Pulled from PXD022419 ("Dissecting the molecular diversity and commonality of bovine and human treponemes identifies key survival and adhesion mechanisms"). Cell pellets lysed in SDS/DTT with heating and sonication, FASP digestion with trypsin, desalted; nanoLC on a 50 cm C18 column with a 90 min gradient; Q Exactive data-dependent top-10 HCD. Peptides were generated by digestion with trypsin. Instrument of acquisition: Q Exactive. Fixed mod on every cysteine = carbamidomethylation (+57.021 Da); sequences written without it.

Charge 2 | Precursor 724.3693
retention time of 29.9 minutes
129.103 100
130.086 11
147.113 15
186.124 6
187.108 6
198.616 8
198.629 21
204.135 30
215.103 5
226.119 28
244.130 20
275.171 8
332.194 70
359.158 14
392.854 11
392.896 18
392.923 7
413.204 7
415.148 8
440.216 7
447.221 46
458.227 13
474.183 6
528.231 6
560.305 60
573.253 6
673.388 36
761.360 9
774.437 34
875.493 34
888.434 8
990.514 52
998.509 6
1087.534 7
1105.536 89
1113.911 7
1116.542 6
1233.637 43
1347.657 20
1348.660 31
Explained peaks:
129.103	y1-H2O
1105.536	y11
332.194	y4
560.305	y6
990.514	y10
447.221	y5
1233.637	y12
673.388	y7
875.493	y9
774.437	y8
1348.660	y13
204.135	y2
244.130	int(DK)
147.113	y1
359.158	int(DKD)
458.227	b4
130.086	y1-NH3
888.434	b8
275.171	y3
1087.534	y11-H2O
440.216	b4-H2O
1116.542	b10
187.108	a2
474.183	int(DKDN[Deamidated])
186.124	y2-H2O
573.253	b5
215.103	b2
Plausible peptides:
* VDKDN[Deamidated]TTIIDGAGK, probability 99%
Mods: deamidation on N5
Mass error: +2.7 ppm
Matched intensity: 83%
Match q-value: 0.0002
Neutral mass: 1446.724 Da